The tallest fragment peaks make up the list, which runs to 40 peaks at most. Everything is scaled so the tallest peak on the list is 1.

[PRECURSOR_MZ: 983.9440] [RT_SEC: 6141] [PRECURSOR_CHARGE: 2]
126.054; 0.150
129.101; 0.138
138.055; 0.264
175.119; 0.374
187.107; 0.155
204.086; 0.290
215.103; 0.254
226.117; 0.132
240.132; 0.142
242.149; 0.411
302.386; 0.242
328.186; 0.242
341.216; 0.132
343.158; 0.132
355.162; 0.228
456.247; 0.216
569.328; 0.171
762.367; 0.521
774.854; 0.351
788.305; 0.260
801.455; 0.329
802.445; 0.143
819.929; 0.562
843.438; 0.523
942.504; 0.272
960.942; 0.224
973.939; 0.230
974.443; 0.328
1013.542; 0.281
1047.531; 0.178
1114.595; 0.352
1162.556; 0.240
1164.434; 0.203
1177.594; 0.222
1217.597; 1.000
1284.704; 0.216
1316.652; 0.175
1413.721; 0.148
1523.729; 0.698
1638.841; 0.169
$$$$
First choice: DAGVYYC(+71.04)LASNNYGMVR
Probability: 30%
Could also be: none close
Peaks accounted for:
y(1) 175.119
b(4) 343.158

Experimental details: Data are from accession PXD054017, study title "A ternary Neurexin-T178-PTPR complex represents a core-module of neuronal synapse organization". The study covers Mus musculus and Rattus norvegicus. Conditions of this sample: material: brain membrane fraction; treatment: none (input membranes); method: Q Exactive HF-X, HCD top25. The peptides result from digestion with trypsin. Fragmented by HCD.